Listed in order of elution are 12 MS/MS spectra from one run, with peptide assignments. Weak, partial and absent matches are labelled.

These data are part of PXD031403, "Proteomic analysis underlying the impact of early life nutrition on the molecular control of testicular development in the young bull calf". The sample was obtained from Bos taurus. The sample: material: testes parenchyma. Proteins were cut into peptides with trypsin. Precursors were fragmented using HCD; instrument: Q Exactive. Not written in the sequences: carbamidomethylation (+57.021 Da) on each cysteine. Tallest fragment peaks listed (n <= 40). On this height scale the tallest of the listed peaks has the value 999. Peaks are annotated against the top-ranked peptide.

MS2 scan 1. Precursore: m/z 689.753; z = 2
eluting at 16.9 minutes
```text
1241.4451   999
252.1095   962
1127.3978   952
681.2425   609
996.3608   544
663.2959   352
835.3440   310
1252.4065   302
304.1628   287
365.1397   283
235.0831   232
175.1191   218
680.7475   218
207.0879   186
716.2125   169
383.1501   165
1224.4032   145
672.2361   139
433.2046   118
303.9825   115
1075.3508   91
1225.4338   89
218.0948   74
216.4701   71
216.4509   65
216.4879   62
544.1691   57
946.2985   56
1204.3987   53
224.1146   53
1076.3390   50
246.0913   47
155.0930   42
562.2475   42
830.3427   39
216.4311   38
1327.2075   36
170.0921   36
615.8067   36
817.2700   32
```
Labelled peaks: none
Proposed sequence: no confident match

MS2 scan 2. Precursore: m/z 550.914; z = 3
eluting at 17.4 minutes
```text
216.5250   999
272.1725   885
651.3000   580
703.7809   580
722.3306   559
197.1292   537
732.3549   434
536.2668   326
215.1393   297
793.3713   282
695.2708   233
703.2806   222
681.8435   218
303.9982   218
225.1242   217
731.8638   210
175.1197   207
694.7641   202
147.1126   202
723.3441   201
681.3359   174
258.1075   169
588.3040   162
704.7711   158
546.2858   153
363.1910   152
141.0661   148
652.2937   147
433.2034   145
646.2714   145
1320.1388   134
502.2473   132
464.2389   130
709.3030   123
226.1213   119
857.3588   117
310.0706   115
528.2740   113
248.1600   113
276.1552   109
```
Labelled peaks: 147.11 (y1 +K), 248.16 (y2 +T), 536.27 (y6), 651.30 (y7 +D), 722.33 (y8 +A), 793.37 (y9 +A), 857.36 (b8), 258.11 (internal-AAD)
Proposed sequence: AAQEAEQEAADGSSGTK as its M+1 isotope
Certainty: 90%
Molecular formula: C64H104N20O31; Matched intensity: 23%

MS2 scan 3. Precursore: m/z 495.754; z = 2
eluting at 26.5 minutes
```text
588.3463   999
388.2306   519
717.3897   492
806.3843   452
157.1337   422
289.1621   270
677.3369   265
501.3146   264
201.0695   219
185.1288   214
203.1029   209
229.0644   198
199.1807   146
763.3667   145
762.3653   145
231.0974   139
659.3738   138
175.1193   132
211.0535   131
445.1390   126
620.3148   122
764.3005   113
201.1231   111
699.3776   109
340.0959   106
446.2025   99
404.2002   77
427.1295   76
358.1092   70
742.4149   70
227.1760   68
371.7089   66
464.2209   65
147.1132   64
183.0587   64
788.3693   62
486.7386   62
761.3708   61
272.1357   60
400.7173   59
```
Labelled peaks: 175.12 (y1 +R), 289.16 (y2 +N), 620.31 (y5 +PAY), 677.34 (y6 +G), 806.38 (y7 +E), 185.13 (b2 +AI), 272.14 (y2-NH3), 788.37 (y7-H2O), 157.13 (a2), 446.20 (internal-PAYN)
Proposed sequence: AIEGPAYNR
Certainty: 99%
Molecular formula: C43H67N13O14; Matched intensity: 29%

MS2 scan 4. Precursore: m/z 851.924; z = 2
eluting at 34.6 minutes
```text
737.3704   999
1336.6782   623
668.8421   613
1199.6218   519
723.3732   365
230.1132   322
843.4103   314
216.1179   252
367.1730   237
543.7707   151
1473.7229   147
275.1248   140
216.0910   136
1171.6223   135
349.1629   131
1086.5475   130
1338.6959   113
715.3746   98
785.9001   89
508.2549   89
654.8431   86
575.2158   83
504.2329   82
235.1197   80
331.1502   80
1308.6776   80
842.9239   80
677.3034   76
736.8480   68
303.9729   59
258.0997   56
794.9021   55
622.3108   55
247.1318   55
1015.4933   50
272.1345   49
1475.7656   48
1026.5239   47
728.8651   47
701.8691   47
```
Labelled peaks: 230.11 (y2 +PN), 367.17 (y3 +H), 504.23 (y4 +H), 272.13 (b2 +RD), 677.30 (b5 +QNY), 1015.49 (b9), 508.25 (b9++), 1086.55 (b10 +A), 543.77 (b10++), 1199.62 (b11 +I), 1336.68 (b12 +H), 668.84 (b12++), 1473.72 (b13 +H), 737.37 (b13++), 785.90 (b14++ +P), 349.16 (y3-H2O), 728.87 (b13-NH3++), 1171.62 (a11), 1308.68 (a12), 842.92 (precursor-H2O++), 843.41 (precursor-NH3++), 235.12 (internal-HP), 247.13 (internal-HH-CO), 275.12 (internal-HH)
Proposed sequence: RDQNYPGAIAIHHPN
Certainty: 99%
Molecular formula: C74H111N25O22; Matched intensity: 76%

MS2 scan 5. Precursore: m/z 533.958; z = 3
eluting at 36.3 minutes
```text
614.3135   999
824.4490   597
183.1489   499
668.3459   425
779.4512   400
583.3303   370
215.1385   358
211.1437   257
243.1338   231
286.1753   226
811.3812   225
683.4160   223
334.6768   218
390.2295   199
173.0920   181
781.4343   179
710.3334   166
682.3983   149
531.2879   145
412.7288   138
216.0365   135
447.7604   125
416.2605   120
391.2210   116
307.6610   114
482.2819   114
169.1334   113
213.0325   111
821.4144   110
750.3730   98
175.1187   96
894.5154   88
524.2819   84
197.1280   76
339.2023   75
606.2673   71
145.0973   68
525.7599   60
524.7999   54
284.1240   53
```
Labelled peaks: 175.12 (y1 +R), 482.28 (y4 +GHI), 583.33 (y5 +T), 682.40 (y6 +V), 779.45 (y7 +P), 390.23 (y7++), 211.14 (b2 +PI), 339.20 (b3 +Q), 524.28 (b5 +QG), 750.37 (b7 +PE), 821.41 (b8 +A), 183.15 (a2), 284.12 (internal-GPE)
Proposed sequence: PIQQGPEAPVTGHIR
Certainty: 99%
Molecular formula: C70H114N22O21; Matched intensity: 31%

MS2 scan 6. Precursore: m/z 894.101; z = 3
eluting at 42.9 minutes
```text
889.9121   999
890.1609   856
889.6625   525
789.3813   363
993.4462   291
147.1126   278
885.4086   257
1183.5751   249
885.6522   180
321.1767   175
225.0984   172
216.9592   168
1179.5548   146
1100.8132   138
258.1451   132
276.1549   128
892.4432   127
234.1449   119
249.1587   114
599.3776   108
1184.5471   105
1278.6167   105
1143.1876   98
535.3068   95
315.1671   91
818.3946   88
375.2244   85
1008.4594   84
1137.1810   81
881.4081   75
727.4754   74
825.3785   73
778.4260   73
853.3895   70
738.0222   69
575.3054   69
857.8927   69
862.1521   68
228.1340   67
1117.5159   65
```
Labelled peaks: 147.11 (y1 +K), 1008.46 (y9), 1183.58 (y22++), 228.13 (b3 +GGL), 315.17 (b4 +S), 818.39 (y7-H2O), 857.89 (y15-NH3++)
Proposed sequence: GGLSPGPSAKPEHLQESN[+0.9840]GCLVSETK
Certainty: 30%

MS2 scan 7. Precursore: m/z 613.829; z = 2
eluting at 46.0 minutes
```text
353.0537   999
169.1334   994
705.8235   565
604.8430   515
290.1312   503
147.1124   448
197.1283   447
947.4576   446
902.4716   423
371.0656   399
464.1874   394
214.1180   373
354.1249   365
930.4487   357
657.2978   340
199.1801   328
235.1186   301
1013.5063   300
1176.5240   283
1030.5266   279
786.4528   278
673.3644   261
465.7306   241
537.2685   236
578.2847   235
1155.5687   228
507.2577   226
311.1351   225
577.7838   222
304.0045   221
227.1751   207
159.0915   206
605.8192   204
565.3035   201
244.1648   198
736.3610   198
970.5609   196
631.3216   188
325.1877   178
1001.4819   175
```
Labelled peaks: 147.11 (y1 +K), 631.32 (y5), 902.47 (y8 +GTI), 1030.53 (y9 +Q), 565.30 (y10++ +V), 197.13 (b2 +PV), 325.19 (b3 +Q), 1013.51 (y9-NH3), 507.26 (y9-NH3++), 169.13 (a2)
Proposed sequence: PVQGTIHFEAK
Certainty: 99%
Molecular formula: C56H87N15O16; Matched intensity: 28%

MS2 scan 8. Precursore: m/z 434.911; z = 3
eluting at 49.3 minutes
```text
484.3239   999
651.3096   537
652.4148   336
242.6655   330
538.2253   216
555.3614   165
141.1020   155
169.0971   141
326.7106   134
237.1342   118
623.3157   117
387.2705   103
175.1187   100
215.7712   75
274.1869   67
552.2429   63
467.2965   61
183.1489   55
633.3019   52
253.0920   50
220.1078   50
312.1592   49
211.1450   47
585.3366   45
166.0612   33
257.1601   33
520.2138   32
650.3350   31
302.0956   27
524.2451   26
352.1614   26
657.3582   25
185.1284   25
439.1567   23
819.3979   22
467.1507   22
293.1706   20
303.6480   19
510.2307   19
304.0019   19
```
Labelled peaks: 175.12 (y1 +R), 274.19 (y2 +V), 387.27 (y3 +I), 484.32 (y4 +P), 242.67 (y4++), 555.36 (y5 +A), 652.41 (y6 +P), 326.71 (y6++), 237.13 (b2 +VH), 352.16 (b3 +N[+0.9840]), 538.23 (b5 +EG), 651.31 (b6 +L), 819.40 (b8 +PA), 257.16 (y2-NH3), 467.30 (y4-NH3), 520.21 (b5-H2O), 633.30 (b6-H2O), 510.23 (a5), 623.32 (a6), 141.10 (internal-PA-CO), 169.10 (internal-PA), 183.15 (internal-LP-CO), 211.15 (internal-LP), 253.09 (internal-HN[+0.9840]), 302.10 (internal-N[+0.9840]EG), 439.16 (internal-HN[+0.9840]EG)
Proposed sequence: VHN[+0.9840]EGLPAPIVR
Certainty: 99%
Molecular formula: C58H95N17O17; Matched intensity: 89%

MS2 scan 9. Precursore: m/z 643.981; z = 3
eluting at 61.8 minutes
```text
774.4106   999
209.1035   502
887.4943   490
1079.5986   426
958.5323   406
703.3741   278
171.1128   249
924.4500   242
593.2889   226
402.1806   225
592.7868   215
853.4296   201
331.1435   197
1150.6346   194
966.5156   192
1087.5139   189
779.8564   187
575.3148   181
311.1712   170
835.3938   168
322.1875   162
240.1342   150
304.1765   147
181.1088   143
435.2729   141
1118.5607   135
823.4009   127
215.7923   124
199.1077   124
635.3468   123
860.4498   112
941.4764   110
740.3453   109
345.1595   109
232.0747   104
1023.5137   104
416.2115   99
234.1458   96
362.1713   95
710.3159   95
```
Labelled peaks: 779.86 (y14++), 240.13 (b3-H2O)
Proposed sequence: LSGLPAGEEDLEYGVDHK as its M+1 isotope
Certainty: 60%

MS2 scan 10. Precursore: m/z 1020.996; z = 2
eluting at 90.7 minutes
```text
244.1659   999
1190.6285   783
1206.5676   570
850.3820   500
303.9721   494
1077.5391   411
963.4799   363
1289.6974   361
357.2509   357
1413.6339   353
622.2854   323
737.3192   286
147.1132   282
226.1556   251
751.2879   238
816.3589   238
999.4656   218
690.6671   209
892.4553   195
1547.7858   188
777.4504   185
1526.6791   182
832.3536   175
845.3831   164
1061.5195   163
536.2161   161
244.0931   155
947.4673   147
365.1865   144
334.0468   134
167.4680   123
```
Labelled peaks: 147.11 (y1 +K), 244.17 (y2 +P), 357.25 (y3 +L), 892.46 (y7), 1077.54 (y9 +NA), 1190.63 (y10 +L), 1289.70 (y11 +V), 751.29 (b7), 226.16 (y2-H2O), 832.35 (b8-H2O), 536.22 (internal-DCFL)
Proposed sequence: SSM[+15.9949]TAEQVLNADCFLLPK as its M+1 isotope
Certainty: 90%
Molecular formula: C87H142N22O30S2; Matched intensity: 45%

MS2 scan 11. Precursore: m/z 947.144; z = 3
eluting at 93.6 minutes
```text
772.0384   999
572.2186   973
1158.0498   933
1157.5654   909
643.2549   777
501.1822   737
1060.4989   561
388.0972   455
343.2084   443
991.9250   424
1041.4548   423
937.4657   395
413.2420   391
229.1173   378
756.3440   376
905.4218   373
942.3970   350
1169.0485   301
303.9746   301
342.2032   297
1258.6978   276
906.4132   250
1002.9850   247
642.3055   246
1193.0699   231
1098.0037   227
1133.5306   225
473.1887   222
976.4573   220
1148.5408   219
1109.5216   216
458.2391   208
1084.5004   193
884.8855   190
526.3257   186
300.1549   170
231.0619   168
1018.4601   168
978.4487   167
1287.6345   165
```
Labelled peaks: 642.31 (y6), 1002.99 (y19++), 1060.50 (y20++ +N[+0.9840]), 1157.57 (y22++ +PP), 1193.07 (y23++ +A), 229.12 (b2 +VE), 342.20 (b3 +I), 526.33 (b5 +LA), 1148.54 (y22-H2O++)
Proposed sequence: VEILAPPN[+0.9840]GSVPGDRITFDAFPGEPDK
Certainty: 85%
Molecular formula: C128H195N31O42; Matched intensity: 22%

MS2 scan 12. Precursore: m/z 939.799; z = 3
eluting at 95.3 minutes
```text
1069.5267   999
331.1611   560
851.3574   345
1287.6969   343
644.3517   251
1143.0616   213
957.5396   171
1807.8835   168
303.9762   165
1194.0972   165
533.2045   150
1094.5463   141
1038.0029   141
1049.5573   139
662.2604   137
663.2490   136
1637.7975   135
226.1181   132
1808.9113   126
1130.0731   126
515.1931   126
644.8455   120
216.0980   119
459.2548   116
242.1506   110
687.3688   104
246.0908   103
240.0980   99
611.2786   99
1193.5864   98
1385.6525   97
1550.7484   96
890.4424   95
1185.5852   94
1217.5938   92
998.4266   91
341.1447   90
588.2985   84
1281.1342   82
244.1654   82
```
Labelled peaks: 1038.00 (y20++), 1094.55 (y21++ +I), 1130.07 (y22++ +A), 1194.10 (y23++ +Q), 1185.59 (y23-NH3++), 240.10 (b2-H2O), 341.14 (b3-H2O), 611.28 (b6-H2O), 331.16 (a3)
Proposed sequence: EQTAQAIANTAHAYENSGVEAALSELK as its M+1 isotope
Certainty: 60%